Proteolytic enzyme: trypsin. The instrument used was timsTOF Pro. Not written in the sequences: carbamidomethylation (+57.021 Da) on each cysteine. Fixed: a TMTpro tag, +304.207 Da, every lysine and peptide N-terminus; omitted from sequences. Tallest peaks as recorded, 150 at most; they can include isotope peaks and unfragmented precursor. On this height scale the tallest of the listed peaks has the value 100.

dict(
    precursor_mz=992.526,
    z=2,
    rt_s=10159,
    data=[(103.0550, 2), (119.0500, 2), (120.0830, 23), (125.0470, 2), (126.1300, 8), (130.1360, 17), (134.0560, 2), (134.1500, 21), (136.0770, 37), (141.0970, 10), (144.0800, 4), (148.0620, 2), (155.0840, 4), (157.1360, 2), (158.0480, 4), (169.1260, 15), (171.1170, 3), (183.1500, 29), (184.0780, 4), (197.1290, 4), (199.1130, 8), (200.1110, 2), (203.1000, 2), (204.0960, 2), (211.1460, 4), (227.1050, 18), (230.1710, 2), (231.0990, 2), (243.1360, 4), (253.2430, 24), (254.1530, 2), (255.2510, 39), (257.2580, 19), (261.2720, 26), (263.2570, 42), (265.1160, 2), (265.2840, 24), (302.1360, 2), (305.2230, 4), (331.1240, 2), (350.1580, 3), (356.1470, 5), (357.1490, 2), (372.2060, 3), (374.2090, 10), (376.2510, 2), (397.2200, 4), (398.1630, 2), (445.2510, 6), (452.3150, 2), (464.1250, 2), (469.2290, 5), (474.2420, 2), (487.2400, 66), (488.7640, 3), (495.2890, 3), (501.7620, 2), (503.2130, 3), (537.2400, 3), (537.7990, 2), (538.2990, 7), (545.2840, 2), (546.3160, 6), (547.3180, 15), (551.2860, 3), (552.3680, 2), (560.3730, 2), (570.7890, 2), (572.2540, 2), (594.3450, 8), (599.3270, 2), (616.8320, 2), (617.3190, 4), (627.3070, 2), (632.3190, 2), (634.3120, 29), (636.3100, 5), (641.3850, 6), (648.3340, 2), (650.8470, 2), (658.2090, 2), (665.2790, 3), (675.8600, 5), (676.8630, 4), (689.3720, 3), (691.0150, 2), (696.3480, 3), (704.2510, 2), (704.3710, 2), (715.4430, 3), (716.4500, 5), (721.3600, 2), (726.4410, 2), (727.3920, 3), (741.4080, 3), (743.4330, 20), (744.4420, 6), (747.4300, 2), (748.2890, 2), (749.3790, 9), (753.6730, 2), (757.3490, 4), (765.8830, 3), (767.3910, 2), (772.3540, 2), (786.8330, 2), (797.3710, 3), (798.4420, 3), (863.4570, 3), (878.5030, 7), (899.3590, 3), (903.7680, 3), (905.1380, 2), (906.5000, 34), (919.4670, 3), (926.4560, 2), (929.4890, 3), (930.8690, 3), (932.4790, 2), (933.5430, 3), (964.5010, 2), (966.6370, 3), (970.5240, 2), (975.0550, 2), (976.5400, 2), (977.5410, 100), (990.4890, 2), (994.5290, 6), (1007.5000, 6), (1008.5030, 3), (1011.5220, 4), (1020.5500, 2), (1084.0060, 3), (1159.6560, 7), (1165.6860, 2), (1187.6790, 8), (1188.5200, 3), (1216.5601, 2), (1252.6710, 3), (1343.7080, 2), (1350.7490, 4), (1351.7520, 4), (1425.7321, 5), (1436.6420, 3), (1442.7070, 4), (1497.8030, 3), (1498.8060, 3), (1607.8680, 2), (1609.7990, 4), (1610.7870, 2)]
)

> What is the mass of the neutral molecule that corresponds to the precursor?
Mass (neutral) 1983.037 Da, computed as (m/z − 1.00728) × 2.

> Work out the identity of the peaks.
y4 = 487.2400 | y5 +F = 634.3120 | y6 +Y = 797.3710 | y8 +PL = 1007.5000 | b2 +QN = 547.3180 | b4 +PV = 743.4330 | b5 +Y = 906.5000 | b6 +A = 977.5410 | b8 +PL = 1187.6790 | b9 +Y = 1350.7490 | b10 +F = 1497.8030 | y2-H2O = 243.1360 | y4-H2O = 469.2290 | a4 = 715.4430 | a5 = 878.5030 | int PL-CO = 183.1500 | int PV = 197.1290 | int PL = 211.1460 | int PE = 227.1050 | int PEE = 356.1470 | int PLY = 374.2090 | int FPEE = 503.2130 | Imm-F = 120.0830 | Imm-Y = 136.0770 | reporter ion = 126.1300 | reporter ion = 130.1360 | reporter ion = 134.1500 | int PEE+i = 357.1490 | b4+i = 744.4420 | y8+i = 1008.5030 | b9+i = 1351.7520 | b10+i = 1498.8060

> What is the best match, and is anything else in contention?
QNPVYAPLYFPEEL
Probability correct: 0.99

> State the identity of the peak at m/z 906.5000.
The peak at m/z 906.5000 is the ion b5, which here means the first 5 residues (QNPVY), charge 1+.